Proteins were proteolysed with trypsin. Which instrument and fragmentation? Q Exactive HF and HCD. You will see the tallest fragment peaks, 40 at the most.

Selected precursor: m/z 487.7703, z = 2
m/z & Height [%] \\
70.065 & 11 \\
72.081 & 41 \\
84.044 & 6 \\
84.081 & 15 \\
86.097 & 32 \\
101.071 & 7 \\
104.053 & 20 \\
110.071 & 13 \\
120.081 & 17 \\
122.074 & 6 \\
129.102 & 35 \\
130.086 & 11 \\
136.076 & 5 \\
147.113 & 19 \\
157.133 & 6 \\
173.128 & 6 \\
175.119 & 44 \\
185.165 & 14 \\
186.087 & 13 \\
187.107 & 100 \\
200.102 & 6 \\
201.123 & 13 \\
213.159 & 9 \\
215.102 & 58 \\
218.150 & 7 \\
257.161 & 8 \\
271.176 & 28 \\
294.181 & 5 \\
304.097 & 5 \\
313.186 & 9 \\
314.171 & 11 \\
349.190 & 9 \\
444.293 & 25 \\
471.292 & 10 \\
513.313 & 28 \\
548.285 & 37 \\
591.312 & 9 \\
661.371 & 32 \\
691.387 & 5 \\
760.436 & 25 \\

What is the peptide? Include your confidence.
DVVLAQMAK (confidence 99%)

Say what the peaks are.
imm. V (72.08) | imm. Q-NH3 (84.04) | imm. K-NH3 (84.08) | imm. L/I (86.10) | imm. Q (101.07) | imm. M (104.05) | y1-H2O (129.10) | y1-NH3 (130.09) | y1 (147.11) | internal-VL-CO (185.17) | a2 (187.11) | internal-AQ (200.10) | y2-NH3 (201.12) | internal-VL (213.16) | b2 (215.10) | y2 (218.15) | internal-LAQ (313.19) | b3 (314.17) | y3 (349.19) | y5 (548.29) | y6 (661.37) | y7 (760.44)

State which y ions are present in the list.
y1, y2, y3, y5, y6 and y7.

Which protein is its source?
Penicillin-binding protein 1A (SAMN05192540_1242, A0A1H4LB51, Maribacter dokdonensis), residues 238 to 246; it is shared, with other genes numbering 2.

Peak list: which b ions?
b2 and b3.